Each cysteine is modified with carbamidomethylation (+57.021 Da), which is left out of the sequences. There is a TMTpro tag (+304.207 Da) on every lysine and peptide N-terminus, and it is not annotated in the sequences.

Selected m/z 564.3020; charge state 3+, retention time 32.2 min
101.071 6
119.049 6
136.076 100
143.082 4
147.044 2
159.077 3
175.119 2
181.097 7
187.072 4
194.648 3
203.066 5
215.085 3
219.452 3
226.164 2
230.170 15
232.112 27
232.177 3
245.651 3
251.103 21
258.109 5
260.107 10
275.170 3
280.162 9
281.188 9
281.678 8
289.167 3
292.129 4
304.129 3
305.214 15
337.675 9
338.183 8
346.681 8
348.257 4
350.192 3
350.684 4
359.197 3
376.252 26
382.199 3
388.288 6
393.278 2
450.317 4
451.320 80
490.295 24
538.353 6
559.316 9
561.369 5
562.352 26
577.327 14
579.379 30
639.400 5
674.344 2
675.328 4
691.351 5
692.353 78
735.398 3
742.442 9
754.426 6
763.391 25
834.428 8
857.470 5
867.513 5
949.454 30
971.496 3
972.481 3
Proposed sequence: ANSDAADYQK (confidence 99%)
Modified residues: only the fixed ones | Calculated monoisotopic mass: 1689.8819 Da | Precursor mass error: +1.3 ppm | Cleavages seen: 9 of 9 | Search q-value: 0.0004 | Precursor neutral mass: 1689.884 Da
Interpreted peaks: Imm-Y 136.076; y1 451.320; b4 692.353; b7 949.454; y2 579.379; b1 376.252; y2-NH3 562.352; b5 763.391; b2 490.295; intact tag 305.214; b3 577.327; y3 742.442; b3-H2O 559.316; y2-NH3++ 281.678; b6 834.428; Imm-Q 101.071; y2-H2O 561.369; y4 857.470; int(DAA) 258.109; int(SD) 203.066; int(AA) 143.082; int(DA) 187.072; int(YQ) 292.129; b4-NH3 675.328; a1 348.257; int(DA-CO) 159.077; a5 735.398; y1++ 226.164; b4-H2O 674.344

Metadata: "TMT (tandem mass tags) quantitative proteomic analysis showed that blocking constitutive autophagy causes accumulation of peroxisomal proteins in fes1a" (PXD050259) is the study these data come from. Taxonomy: Arabidopsis thaliana. The sample: material: seedlings; medium: MS solid medium. Proteolytic enzyme: trypsin. The fragmentation method was HCD, and the measurements were made on Q Exactive HF.